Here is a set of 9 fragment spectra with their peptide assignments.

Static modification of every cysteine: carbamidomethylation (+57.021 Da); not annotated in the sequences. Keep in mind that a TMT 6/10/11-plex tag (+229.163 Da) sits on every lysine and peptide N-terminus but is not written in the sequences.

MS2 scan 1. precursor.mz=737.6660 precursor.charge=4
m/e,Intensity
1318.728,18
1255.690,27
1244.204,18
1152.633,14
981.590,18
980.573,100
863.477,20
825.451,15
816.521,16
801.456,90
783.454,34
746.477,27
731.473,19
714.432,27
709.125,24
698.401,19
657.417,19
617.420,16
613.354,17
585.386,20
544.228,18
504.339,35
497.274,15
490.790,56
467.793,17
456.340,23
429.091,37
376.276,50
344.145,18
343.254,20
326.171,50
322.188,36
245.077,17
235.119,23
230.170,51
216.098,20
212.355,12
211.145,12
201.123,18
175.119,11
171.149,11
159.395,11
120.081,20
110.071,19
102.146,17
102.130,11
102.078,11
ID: LIEESPIDEVVVTNTVPHELQK [0.90]
Molecular formula: C126[13C]8H221N29[15N]2O42 | Observed mass: 2946.635 Da | Order not fixed by the main ion series: P6-V12, T13-V16, P17-E19
Fragment ions:
* 980.573 = y6
* 801.456 = b5
* 490.790 = y6++
* 230.170 = whole tag
* 326.171 = PID internal
* 376.276 = y1
* 504.339 = y2
* 783.454 = b5-H2O
* 714.432 = b4
* 456.340 = b2
* 235.119 = PH internal
* 216.098 = TN internal
* 585.386 = b3
* 343.254 = b1
* 698.401 = y10++
* 110.071 = Imm-H
* 201.123 = VT internal
* 344.145 = DEV internal
* 245.077 = DE internal
* 617.420 = y3
* 211.145 = PI internal

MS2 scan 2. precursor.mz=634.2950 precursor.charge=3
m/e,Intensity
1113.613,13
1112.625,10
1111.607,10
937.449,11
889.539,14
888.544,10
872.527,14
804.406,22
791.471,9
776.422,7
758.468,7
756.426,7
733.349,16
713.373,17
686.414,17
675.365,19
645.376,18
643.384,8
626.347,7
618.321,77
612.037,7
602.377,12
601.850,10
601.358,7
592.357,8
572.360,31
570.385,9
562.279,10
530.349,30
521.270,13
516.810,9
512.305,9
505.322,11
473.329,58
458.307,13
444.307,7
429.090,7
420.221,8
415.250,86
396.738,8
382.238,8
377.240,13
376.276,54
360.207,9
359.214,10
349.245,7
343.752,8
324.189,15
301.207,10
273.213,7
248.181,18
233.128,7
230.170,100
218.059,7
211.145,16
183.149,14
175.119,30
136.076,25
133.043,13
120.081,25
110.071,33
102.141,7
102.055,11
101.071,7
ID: ANPYECGFDPTSSAR [0.99]
Molecular formula: C78[13C]4H122N21[15N]O28S | Observed mass: 1899.863 Da | Order not fixed by the main ion series: G7-F8, S12-A14
Fragment ions:
* 230.170 = whole tag
* 415.250 = b2
* 618.321 = y6
* 175.119 = y1
* 136.076 = Imm-Y
* 120.081 = Imm-F
* 804.406 = b5
* 675.365 = b4
* 733.349 = y7
* 133.043 = Imm-C(cam)
* 521.270 = y5
* 937.449 = y9
* 102.055 = Imm-E
* 301.207 = b1
* 512.305 = b3
* 420.221 = y4
* 273.213 = a1

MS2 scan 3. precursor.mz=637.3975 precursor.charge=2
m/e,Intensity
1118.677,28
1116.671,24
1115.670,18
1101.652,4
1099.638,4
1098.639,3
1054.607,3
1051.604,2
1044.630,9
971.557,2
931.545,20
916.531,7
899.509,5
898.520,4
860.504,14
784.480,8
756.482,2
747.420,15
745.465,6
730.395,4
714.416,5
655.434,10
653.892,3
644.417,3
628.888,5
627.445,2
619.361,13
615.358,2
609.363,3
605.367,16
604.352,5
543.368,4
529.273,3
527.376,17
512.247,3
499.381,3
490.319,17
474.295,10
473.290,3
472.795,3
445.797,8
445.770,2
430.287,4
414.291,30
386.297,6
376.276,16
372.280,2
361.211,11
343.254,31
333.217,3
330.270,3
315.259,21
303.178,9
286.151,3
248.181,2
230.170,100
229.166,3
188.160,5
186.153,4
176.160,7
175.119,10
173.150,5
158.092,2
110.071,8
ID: LALQENK [0.99]
Molecular formula: C51[13C]8H102N12[15N]2O16 | Observed mass: 1272.780 Da | Order not fixed by the main ion series: none
Fragment ions:
* 230.170 = whole tag
* 343.254 = b1
* 414.291 = b2
* 315.259 = a1
* 931.545 = y6
* 527.376 = b3
* 490.319 = y2
* 376.276 = y1
* 747.420 = y4
* 860.504 = y5
* 619.361 = y3
* 655.434 = b4
* 784.480 = b5
* 386.297 = a2
* 628.888 = precursor-NH3++
* 730.395 = y4-NH3
* 898.520 = b6
* 499.381 = a3
* 473.290 = y2-NH3
* 756.482 = a5

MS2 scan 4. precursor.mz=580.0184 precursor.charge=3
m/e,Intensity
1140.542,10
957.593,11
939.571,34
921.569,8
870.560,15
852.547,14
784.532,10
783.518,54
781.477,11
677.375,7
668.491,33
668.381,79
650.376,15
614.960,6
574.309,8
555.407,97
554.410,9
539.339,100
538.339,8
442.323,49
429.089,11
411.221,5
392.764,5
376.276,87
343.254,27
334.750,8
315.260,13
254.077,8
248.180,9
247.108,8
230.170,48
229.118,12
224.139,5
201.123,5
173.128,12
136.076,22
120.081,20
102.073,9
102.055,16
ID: IVLLDSSLEYK [0.99]
Molecular formula: C75[13C]8H138N14[15N]2O23 | Observed mass: 1737.033 Da | Order not fixed by the main ion series: S6-L8
Fragment ions:
* 539.339 = y2
* 555.407 = b3
* 376.276 = y1
* 668.381 = y3
* 783.518 = b5
* 442.323 = b2
* 230.170 = whole tag
* 939.571 = b7-H2O
* 668.491 = b4
* 343.254 = b1
* 136.076 = Imm-Y
* 102.055 = Imm-E
* 650.376 = y3-H2O
* 852.547 = b6-H2O
* 315.260 = a1
* 229.118 = LD internal
* 173.128 = SL-CO internal
* 201.123 = SL internal

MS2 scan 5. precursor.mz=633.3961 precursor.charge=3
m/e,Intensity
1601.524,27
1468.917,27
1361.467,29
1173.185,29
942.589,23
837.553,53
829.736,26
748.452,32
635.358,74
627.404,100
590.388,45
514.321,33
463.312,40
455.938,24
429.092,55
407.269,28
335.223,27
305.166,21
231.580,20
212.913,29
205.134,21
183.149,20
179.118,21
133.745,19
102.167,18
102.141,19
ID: NLGIPILTVLGDSK [0.90]
Molecular formula: C81[13C]8H154N18[15N]2O24 | Observed mass: 1897.166 Da | Order not fixed by the main ion series: N1-G3, P5-I6, L7-V9, G11-D12, S13-K14
Fragment ions:
* 627.404 = b4
* 635.358 = y4
* 837.553 = b6
* 463.312 = y2
* 514.321 = b3
* 748.452 = y5

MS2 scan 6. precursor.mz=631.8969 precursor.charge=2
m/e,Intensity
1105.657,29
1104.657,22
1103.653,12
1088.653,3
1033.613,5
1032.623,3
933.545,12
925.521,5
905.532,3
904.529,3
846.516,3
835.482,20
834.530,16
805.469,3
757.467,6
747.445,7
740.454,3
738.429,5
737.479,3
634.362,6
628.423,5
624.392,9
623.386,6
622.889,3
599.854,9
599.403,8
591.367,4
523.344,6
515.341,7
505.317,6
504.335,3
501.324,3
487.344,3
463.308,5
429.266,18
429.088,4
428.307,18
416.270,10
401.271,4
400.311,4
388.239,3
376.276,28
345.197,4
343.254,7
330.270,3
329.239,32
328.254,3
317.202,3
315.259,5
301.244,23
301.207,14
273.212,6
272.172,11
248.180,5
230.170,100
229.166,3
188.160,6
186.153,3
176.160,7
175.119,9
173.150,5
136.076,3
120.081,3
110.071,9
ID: AQPLTFK [0.95]
Molecular formula: C54[13C]8H101N11[15N]2O14 | Observed mass: 1261.779 Da | Order not fixed by the main ion series: none
Fragment ions:
* 230.170 = whole tag
* 376.276 = y1
* 429.266 = b2
* 834.530 = y5
* 301.207 = b1
* 624.392 = y3
* 623.386 = precursor-NH3++
* 273.212 = a1
* 523.344 = y2
* 401.271 = a2
* 622.889 = precursor-H2O++
* 120.081 = Imm-F
* 737.479 = y4
* 740.454 = b5
Another precursor seems to contribute: VSVLEEK, charge 2, m/z 631.39; its peaks: b2 416.270, y2 505.317, b3 515.341, b4 628.423, y3 634.362, y4 747.445, b5 757.467, y5 846.516, y6 933.545

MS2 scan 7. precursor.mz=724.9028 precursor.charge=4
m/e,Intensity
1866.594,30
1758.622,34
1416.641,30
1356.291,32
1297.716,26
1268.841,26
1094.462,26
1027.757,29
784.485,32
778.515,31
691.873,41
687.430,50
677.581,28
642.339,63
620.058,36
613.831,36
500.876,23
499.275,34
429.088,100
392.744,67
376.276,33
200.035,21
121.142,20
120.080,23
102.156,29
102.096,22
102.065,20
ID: FHGILDQGEGVLIIFDEPPVDK [0.90]
Molecular formula: C129[13C]8H212N28[15N]2O38 | Observed mass: 2895.582 Da | Order not fixed by the main ion series: F1-E9, L12-E17, P19-D21
Fragment ions:
* 392.744 = y5++
* 642.339 = b10++
* 687.430 = y4
* 691.873 = b11++
* 613.831 = b9++
* 376.276 = y1
* 784.485 = y5
* 120.080 = Imm-F

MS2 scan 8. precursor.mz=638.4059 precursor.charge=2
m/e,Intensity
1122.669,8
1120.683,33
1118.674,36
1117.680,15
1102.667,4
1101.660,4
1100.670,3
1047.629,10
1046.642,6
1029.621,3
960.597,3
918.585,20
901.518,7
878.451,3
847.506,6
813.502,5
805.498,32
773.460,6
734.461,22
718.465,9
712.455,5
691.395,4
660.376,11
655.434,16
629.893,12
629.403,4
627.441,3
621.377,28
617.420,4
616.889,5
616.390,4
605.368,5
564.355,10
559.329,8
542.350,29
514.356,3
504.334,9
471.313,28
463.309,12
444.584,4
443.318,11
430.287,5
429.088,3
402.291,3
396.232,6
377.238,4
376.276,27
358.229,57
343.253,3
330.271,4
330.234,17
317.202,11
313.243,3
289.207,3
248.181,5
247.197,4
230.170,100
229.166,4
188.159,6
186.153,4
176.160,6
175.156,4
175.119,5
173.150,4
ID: QIALGTSK [0.99]
Molecular formula: C51[13C]8H104N12[15N]2O16 | Observed mass: 1274.797 Da | Order not fixed by the main ion series: none
Fragment ions:
* 230.170 = whole tag
* 358.229 = b1
* 805.498 = y6
* 542.350 = b3
* 471.313 = b2
* 621.377 = y4
* 376.276 = y1
* 734.461 = y5
* 918.585 = y7
* 330.234 = a1
* 655.434 = b4
* 629.893 = precursor-NH3++
* 463.309 = y2
* 443.318 = a2
* 564.355 = y3
* 712.455 = b5
* 813.502 = b6
* 629.403 = precursor-H2O++
* 514.356 = a3
* 627.441 = a4

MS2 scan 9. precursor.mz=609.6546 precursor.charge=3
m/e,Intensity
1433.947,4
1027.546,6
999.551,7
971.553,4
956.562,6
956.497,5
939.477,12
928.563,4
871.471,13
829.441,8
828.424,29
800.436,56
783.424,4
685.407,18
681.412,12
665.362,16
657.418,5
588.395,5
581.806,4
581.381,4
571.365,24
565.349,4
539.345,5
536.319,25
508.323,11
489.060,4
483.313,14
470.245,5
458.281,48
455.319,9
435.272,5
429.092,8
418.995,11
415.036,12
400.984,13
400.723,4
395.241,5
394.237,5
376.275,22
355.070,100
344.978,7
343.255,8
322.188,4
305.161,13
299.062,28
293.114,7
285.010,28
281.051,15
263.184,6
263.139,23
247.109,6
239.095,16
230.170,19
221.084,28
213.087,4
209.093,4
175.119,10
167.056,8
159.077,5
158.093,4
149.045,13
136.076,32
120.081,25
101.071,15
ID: LDLNDAQYETLFR [0.99]
Molecular formula: C79[13C]4H128N19[15N]O26 | Observed mass: 1825.942 Da | Order not fixed by the main ion series: none
Fragment ions:
* 800.436 = b5
* 458.281 = b2
* 136.076 = Imm-Y
* 828.424 = y6
* 120.081 = Imm-F
* 536.319 = y4
* 571.365 = b3
* 230.170 = whole tag
* 685.407 = b4
* 665.362 = y5
* 101.071 = Imm-Q
* 871.471 = b6
* 305.161 = y2-NH3
* 175.119 = y1
* 343.255 = b1
* 435.272 = y3
* 657.418 = a4
* 322.188 = y2
* 158.093 = y1-NH3

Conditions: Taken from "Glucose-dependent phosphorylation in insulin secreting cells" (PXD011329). Sample origin: Rattus norvegicus. The study asks how glucose stimulation changes protein phosphorylation and kinase activity over time in insulin-secreting rat beta-cells. INS-1E cells were exposed to high glucose (16.7 mM) or kept at low glucose (2.5 mM) for 5, 30 and 60 min. Samples were TMT10plex-multiplexed, so each run holds several conditions, and both phospho-enriched and non-enriched fractions were analysed. The sample was digested using trypsin. MS instrument: LTQ Orbitrap Elite.